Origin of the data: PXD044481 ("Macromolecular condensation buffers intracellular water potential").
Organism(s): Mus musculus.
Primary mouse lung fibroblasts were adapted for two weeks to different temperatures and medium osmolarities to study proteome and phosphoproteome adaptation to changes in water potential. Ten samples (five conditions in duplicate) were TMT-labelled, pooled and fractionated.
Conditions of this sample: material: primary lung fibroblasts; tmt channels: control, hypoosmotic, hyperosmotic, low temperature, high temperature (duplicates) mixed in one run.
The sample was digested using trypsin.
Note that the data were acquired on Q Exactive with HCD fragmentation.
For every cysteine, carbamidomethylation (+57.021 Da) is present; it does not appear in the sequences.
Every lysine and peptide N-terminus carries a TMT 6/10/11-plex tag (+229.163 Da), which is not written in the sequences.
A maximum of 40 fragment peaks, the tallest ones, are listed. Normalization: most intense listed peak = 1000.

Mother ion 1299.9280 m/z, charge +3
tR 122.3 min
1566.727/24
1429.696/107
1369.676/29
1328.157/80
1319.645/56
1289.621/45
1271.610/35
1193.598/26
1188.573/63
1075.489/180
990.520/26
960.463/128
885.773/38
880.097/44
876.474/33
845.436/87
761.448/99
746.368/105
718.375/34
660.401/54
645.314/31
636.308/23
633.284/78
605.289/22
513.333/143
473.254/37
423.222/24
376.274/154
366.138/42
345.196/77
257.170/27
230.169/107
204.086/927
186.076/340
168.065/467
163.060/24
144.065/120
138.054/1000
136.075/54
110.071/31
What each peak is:
y(1)	376.274
y(2)	513.333
y(2) 2+	257.170
y(3)	660.401
y(4)	761.448
y(5)	876.474
y(6)	990.520
b(1)	345.196
b(2)	473.254
b(3)	633.284
b(4)	746.368
b(5)	845.436
b(6)	960.463
b(7)	1075.489
b(8)	1188.573
b(9)	1289.621
b(11)	1566.727
b(9)-H2O	1271.610
a(3)	605.289
a(4)	718.375
HexNAc fragment	138.054
HexNAc fragment	144.065
HexNAc-2H2O	168.065
HexNAc-H2O	186.076
HexNAc	204.086
HexHexNAc	366.138
Y0 3+	885.773
Y0 2+	1328.157
Y1 2+	1429.696
imm(H)	110.071
imm(Y)	136.075
whole tag	230.169
Leading candidate: DQCIVDDITYNVNDTFHK plus an N-glycan near 1241 Da; its composition is open, taking the precursor as the M+1 isotope peak
Assignment confidence: probable, 90%
Precursor neutral mass: 3896.762 Da